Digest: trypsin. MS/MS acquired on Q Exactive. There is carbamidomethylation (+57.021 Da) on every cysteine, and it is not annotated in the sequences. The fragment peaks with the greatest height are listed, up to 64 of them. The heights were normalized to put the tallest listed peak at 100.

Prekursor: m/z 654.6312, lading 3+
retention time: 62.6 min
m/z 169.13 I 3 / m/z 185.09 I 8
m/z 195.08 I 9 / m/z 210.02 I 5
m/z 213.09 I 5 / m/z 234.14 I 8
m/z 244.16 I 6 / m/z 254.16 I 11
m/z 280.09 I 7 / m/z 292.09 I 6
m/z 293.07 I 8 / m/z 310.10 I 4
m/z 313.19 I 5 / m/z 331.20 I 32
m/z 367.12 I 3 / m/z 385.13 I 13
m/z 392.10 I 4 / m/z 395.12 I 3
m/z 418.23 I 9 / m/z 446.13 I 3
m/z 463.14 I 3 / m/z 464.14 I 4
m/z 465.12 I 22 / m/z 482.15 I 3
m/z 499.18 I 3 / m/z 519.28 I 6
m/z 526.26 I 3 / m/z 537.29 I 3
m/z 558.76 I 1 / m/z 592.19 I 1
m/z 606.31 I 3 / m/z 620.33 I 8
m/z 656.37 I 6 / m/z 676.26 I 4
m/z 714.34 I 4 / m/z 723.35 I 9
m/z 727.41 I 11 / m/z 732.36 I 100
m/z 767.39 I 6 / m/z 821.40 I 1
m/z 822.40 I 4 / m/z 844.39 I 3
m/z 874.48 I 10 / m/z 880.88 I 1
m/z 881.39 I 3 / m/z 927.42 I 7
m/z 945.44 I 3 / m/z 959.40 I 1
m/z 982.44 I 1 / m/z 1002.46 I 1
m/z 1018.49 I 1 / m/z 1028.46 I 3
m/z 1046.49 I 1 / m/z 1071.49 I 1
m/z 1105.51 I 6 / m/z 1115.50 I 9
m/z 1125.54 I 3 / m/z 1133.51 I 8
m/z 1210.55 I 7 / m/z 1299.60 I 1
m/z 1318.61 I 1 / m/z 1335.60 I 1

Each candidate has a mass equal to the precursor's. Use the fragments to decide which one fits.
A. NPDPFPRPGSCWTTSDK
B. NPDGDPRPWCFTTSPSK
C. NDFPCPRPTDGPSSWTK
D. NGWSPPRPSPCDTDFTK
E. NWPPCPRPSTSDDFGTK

Best fit: B
Matched b and y ions: 0 for A, 10 for B, 0 for C, 0 for D and 1 for E.

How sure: firm
Fragment assignments: 732.36 (y12++), 331.20 (y3), 385.13 (int. PDGD), 254.16 (int. PR), 723.35 (y12-H2O++), 418.23 (y4), 195.08 (b2-NH3), 234.14 (y2), 185.09 (int. SP), 620.33 (y6), 927.42 (y8), 1210.55 (y10), 519.28 (y5), 767.39 (y7), 213.09 (int. PD), 313.19 (y3-H2O), 310.10 (b3-NH3), 499.18 (b5), 367.12 (b4-NH3), 537.29 (int. PRPW), 482.15 (b5-NH3), 844.39 (int. PRPWCF)